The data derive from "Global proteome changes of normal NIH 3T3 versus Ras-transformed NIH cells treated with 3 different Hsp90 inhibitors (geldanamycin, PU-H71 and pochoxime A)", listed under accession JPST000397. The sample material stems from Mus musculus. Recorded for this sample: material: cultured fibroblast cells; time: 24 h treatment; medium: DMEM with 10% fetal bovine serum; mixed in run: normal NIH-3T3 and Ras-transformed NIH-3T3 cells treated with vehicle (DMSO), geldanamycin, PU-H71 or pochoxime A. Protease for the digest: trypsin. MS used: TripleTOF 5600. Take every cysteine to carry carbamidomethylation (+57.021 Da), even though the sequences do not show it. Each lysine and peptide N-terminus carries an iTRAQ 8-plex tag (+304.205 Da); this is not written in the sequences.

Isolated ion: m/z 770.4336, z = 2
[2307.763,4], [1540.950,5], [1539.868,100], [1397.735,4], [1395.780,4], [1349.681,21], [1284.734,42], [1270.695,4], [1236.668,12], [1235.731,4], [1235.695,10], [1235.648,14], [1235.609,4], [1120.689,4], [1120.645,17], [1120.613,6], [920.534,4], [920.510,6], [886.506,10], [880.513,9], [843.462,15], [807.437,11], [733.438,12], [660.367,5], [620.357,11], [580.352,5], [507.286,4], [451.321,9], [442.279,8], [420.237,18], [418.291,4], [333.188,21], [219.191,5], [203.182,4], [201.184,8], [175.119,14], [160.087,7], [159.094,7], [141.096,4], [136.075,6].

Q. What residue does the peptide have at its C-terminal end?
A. R, arginine.

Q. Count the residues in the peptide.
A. 11 residues long.

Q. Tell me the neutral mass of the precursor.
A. The calculation (m/z − 1.00728) × 2 returns 1538.853 Da.

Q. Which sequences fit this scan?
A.
* DSLIFLVDASR - confident

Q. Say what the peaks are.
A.
  175.12 y1
  333.19 y3
  420.24 b1
  620.36 b3
  660.37 y6
  733.44 b4
  807.44 y7
  880.51 b5
  920.51 y8
  1120.65 y10
  1539.87 precursor